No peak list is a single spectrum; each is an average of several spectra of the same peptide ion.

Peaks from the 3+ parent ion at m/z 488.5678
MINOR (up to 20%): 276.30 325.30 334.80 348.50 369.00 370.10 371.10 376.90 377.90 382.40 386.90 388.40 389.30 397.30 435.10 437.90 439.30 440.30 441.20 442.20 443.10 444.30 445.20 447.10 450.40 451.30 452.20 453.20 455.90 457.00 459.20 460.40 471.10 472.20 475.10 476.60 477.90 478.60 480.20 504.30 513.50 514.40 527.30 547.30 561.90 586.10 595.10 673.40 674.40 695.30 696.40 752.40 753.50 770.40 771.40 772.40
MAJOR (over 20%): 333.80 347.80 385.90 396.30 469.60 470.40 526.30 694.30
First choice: M[+15.9949]RGWFPFSYTR
Estimated confidence: 99%
Competing matches: -
Modified residues: oxidation on M1
Elemental formula: C69H94N18O16S
Bond coverage: 5 of 10
Stretches of unproven order: M1-W4, Y9-R11
What each peak is: 385.90 is y6(2+); 694.30 is b5; 469.60 is b7(2+); 526.30 is y4; 396.30 is b6(2+); 347.80 is b5(2+); 376.90 is y6-H2O(2+); 770.40 is y6; 695.30 is b5 M+1; 513.50 is b8(2+); 673.40 is y5; 439.30 is y3; 771.40 is y6 M+1; 527.30 is y4 M+1; 674.40 is y5 M+1; 547.30 is b4; 440.30 is y3 M+1

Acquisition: Sample organism: Rattus norvegicus. Peptides were fragmented with CID. The fragment scans are low resolution (about ±0.5 m/z).